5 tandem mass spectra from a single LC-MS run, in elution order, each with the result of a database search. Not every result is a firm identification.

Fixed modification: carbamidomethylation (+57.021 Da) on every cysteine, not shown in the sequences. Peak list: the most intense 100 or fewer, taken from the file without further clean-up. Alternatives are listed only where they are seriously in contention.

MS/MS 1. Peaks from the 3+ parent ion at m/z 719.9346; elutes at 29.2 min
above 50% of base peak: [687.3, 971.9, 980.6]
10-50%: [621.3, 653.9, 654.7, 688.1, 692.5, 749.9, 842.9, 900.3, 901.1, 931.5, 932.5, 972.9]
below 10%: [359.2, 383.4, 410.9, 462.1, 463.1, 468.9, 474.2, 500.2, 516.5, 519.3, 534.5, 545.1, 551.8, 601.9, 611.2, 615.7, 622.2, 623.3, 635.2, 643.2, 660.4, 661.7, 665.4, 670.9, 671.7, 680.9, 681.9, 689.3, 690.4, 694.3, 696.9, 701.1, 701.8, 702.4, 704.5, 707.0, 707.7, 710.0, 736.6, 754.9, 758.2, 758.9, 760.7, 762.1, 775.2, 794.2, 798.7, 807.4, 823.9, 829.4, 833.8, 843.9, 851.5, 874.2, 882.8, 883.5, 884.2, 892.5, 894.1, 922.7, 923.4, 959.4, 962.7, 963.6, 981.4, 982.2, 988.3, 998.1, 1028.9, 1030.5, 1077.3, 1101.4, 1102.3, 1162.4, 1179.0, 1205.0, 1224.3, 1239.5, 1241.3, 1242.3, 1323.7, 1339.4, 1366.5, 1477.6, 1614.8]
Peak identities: y6 at 621.3 | y12++ at 692.5 | y13++ at 749.9 | y14++ at 807.4 | y15++ at 842.9 | y16++ at 900.3 | y17++ at 980.6 | y17+++ at 653.9 | b3 at 359.2 | b6 at 660.4 | b7 at 775.2 | y13-H3PO4++ at 701.1 | y16-H3PO4++ at 851.5 | y17-H3PO4++ at 931.5 | b9-H3PO4 at 959.4 | b12-H3PO4++ at 670.9 | precursor-H3PO4+++ at 687.3 | y6 isotope at 622.2
Candidate: VVCDADDS[Phospho]DS[Phospho]DVVSDKSGK, 0.90
Modifications: phosphorylation on S8 and phosphorylation on S10; Precursor error: -1.8 ppm; Source protein: Protein IWS1 homolog (Iws1, Q8C1D8); Location: 359-377; Organism: Mus musculus

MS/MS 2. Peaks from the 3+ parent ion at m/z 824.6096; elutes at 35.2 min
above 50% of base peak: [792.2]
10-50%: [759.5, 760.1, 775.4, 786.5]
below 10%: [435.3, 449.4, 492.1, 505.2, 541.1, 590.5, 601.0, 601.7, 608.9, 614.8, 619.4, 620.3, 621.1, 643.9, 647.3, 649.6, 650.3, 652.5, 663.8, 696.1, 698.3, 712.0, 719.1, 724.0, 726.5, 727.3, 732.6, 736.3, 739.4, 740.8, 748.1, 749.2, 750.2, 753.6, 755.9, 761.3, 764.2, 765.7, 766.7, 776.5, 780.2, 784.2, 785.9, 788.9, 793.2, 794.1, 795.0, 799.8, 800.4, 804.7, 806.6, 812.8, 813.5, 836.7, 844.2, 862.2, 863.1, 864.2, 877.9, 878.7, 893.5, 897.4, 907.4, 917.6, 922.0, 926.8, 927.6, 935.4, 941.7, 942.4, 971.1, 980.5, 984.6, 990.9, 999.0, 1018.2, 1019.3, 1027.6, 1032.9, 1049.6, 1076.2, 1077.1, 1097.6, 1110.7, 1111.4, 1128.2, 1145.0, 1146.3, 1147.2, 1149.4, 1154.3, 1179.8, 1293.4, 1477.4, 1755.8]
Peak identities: y8 at 749.2 | y11 at 1146.3 | b10++ at 590.5 | b13++ at 804.7 | b14++ at 862.2 | b15++ at 926.8 | b16++ at 990.9 | b17++ at 1019.3 | b7-H2O at 764.2 | b13-H3PO4++ at 755.9 | b14-H3PO4++ at 813.5 | b20-H2O++ at 1110.7 | precursor-H3PO4+++ at 792.2 | y8 isotope at 750.2 | y11 isotope at 1147.2
Candidate: [Acetyl]-MHGHGGYDS[Phospho]DFS[Phospho]DDEQGGGSSK, 0.90; [Acetyl]-MHGHGGY[Phospho]DSDFS[Phospho]DDEQGGGSSK, 0.10
Localization is not certain.
Modifications: acetylation on the N-terminus, phosphorylation on S9 and phosphorylation on S12; Precursor error: +0.9 ppm; Source protein: Protein FRA10AC1 homolog (Fra10ac1, Q8BP78); Location: 1-22; Organism: Mus musculus

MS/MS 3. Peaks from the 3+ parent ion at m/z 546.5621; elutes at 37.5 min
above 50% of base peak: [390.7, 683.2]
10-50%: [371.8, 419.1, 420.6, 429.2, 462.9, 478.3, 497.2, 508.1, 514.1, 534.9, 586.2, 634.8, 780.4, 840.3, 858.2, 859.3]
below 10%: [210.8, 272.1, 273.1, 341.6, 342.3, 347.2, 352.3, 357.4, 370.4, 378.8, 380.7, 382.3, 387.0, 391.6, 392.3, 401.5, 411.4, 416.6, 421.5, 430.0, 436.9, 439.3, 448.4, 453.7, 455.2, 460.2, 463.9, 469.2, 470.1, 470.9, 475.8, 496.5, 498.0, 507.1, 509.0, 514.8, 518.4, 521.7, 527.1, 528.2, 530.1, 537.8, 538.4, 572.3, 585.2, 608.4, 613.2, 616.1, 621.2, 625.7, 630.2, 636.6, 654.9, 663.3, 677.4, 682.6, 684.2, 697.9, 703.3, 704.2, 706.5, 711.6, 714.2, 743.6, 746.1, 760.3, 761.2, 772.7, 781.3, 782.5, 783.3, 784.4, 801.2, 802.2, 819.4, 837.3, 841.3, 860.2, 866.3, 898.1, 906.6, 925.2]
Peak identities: y2 at 272.1 | y4 at 586.2 | y5 at 683.2 | y6 at 780.4 | y6++ at 390.7 | y7 at 837.3 | y7++ at 419.1 | y8++ at 462.9 | b6 at 714.2 | b7 at 801.2 | b8 at 858.2 | b9++ at 478.3 | b7-H2O at 783.3 | b7-H3PO4++ at 352.3 | b8-H3PO4 at 760.3 | b8-H2O at 840.3 | b8-H3PO4++ at 380.7 | b8-H2O++ at 420.6 | b9-H3PO4++ at 429.2 | b9-H2O++ at 469.2 | b12-H3PO4++ at 634.8 | precursor-H3PO4+++ at 514.1 | y5 isotope at 684.2 | b8-H3PO4 isotope at 761.2 | y6 isotope at 781.3 | b7-H2O isotope at 784.4 | b7 isotope at 802.2 | b8-H2O isotope at 841.3
Candidate: KSYS[Phospho]PASGPPFS[Phospho]PR, 0.90; KS[Phospho]YSPASGPPFS[Phospho]PR, 0.05
Localization is not certain.
Modifications: phosphorylation on S4 and phosphorylation on S12; Precursor error: -2.6 ppm; Source protein: Synaptonemal complex protein 2 (Sycp2, Q9CUU3); Location: 1153-1166; Organism: Mus musculus

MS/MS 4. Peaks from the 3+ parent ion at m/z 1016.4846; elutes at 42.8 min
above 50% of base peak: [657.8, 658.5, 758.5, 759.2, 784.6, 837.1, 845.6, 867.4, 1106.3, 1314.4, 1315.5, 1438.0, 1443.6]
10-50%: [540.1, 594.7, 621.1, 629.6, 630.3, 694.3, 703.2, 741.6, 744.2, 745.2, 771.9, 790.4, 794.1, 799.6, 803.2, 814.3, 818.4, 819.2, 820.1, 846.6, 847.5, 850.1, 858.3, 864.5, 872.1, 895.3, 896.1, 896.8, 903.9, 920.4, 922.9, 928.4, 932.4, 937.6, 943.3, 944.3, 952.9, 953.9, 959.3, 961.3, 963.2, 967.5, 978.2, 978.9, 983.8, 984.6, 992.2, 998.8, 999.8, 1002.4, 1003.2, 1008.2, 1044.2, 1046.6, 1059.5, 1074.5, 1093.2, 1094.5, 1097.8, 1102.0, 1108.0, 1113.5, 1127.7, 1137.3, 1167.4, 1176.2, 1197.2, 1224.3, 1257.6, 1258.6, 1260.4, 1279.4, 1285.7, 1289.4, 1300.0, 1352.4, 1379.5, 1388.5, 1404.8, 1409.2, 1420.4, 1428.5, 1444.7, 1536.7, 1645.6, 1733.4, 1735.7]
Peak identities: y7 at 758.5 | y8 at 845.6 | y9 at 932.4 | y10 at 1046.6 | y12 at 1257.6 | y13 at 1314.4 | y13++ at 657.8 | y14 at 1443.6 | y15++ at 771.9 | y17++ at 872.1 | y21++ at 1106.3 | b8 at 837.1 | b15++ at 803.2 | b16++ at 867.4 | b17++ at 896.1 | b18++ at 944.3 | b21++ at 1102.0 | b26++ at 1352.4 | b16-H3PO4++ at 818.4 | b16-H2O++ at 858.3 | precursor-H3PO4+++ at 983.8 | y8 isotope at 846.6 | y12 isotope at 1258.6 | y13 isotope at 1315.5 | y14 isotope at 1444.7
Candidate: S[Phospho]PGSNSKVPEIEVTVEGPNNSSPQTSAVR, 0.65; SPGSNS[Phospho]KVPEIEVTVEGPNNSSPQTSAVR, 0.20; SPGS[Phospho]NSKVPEIEVTVEGPNNSSPQTSAVR, 0.15
Localization is not certain.
Source protein: General transcription factor II-I (Gtf2i, Q9ESZ8); Location: 674-702; Organism: Mus musculus

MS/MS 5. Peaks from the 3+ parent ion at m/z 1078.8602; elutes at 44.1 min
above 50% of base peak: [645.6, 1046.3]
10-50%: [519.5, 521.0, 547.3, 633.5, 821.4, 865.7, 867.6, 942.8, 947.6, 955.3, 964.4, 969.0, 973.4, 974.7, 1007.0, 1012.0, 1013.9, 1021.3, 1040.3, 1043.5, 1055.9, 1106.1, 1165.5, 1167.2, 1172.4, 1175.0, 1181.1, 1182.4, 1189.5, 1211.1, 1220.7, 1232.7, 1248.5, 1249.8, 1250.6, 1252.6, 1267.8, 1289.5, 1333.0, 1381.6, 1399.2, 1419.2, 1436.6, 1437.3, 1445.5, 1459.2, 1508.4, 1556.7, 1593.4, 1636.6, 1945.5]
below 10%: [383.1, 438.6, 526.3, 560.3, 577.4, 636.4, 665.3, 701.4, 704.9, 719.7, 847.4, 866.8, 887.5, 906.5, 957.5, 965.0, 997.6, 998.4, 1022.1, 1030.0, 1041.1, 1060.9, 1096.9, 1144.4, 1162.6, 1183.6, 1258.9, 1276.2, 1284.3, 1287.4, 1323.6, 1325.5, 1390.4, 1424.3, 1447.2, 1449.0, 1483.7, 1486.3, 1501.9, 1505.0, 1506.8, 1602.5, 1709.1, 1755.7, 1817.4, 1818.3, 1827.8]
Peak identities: y13 at 1289.5 | y13++ at 645.6 | y19+++ at 633.5 | y22++ at 1106.1 | y23++ at 1189.5 | y28++ at 1447.2 | b16 at 1602.5 | b20 at 1945.5 | b20++ at 973.4 | b28++ at 1325.5 | b29++ at 1381.6 | y8-H2O at 906.5 | y26-H3PO4++ at 1284.3 | y31-H3PO4++ at 1505.0 | b8-H2O at 665.3 | b17-H2O++ at 821.4 | b26-H2O++ at 1211.1 | b28-H3PO4++ at 1276.2 | y26++ or b29-H3PO4++ at 1333.0 | b31-H3PO4++ or b30++ at 1445.5 | precursor-H3PO4+++ at 1046.3
Candidate: GAAAADLLSSS[Phospho]PESQHGGTQPPGGGQPLLQPTK, 0.80; GAAAADLLSS[Phospho]SPESQHGGTQPPGGGQPLLQPTK, 0.05
Localization is not certain.
Source protein: Tyrosine-protein phosphatase non-receptor type 23 (Ptpn23, Q6PB44); Location: 1169-1201; Organism: Mus musculus

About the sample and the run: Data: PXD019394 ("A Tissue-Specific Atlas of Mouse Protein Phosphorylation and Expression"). The analysed material came from Mus musculus. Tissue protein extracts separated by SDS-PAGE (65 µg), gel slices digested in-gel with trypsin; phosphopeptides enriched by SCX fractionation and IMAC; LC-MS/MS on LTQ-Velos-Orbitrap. Experimental condition: run type: fraction series; material: testis; extract: phosphopeptides, SCX-IMAC enrichment; fraction: 6. The protease used was trypsin. The peptide ions were fragmented by CID. Expect fragment mass errors of up to 0.5 m/z.